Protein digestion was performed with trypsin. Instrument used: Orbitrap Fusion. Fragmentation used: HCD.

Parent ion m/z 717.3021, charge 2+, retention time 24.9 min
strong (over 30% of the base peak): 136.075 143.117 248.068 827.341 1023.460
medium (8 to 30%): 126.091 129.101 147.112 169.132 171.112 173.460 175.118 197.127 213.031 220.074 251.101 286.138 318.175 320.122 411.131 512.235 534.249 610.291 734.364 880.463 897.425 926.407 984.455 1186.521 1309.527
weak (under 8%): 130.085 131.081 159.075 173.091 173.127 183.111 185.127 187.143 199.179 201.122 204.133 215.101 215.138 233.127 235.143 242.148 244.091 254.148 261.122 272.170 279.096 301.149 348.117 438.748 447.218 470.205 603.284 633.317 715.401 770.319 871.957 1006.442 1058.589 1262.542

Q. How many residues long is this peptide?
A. The peptide has 13 residues.

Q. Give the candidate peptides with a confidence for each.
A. SC(+57.02)YPVGC(+57.02)GSSGFR (confidence 0.99)

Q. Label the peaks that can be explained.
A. 175.118 -> y1 | 610.291 -> y6 | 770.319 -> y7 | 827.341 -> y8 | 926.407 -> y9 | 1023.460 -> y10 | 512.235 -> y10 2+ | 1186.521 -> y11 | 248.068 -> b2 | 411.131 -> b3 | 1006.442 -> y10-NH3 | 220.074 -> a2 | 169.132 -> internal PV-CO | 197.127 -> internal PV | 233.127 -> internal YP-CO | 254.148 -> internal PVG | 261.122 -> internal YP | 136.075 -> imm. Y

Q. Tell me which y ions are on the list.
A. y1, y6, y7, y8, y9, y10 and y11.